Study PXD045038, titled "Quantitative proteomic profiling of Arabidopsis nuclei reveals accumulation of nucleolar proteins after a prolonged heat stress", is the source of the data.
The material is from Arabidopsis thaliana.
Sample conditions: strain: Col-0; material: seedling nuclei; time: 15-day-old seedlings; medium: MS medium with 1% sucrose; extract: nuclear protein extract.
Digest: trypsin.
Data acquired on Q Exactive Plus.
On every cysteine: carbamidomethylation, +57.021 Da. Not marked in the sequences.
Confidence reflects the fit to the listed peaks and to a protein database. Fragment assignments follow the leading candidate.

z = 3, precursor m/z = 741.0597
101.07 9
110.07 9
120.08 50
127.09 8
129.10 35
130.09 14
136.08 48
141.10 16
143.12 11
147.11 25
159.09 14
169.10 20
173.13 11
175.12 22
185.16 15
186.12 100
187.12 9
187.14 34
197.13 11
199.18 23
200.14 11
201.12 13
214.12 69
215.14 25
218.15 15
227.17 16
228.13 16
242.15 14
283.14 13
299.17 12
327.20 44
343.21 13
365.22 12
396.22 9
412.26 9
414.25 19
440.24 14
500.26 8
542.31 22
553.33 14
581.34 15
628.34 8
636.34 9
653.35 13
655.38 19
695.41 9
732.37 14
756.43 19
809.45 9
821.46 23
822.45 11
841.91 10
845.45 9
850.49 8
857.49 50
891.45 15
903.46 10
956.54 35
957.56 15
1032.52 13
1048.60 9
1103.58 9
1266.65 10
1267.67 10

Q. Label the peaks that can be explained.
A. 147.11 [y1], 218.15 [y2], 365.22 [y3], 732.37 [y6], 845.45 [y7], 1266.65 [y12], 841.91 [y16^2+], 891.45 [y17^2+], 214.12 [b2], 327.20 [b3], 129.10 [y1-H2O], 130.09 [y1-NH3], 200.14 [y2-H2O], 201.12 [y2-NH3], 186.12 [a2], 110.07 [Imm-H], 120.08 [Imm-F], 136.08 [Imm-Y], 187.12 [a2 13C]

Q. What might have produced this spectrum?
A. NVLIVNTNSGGHAVIGFYFAK
Match probability: 99%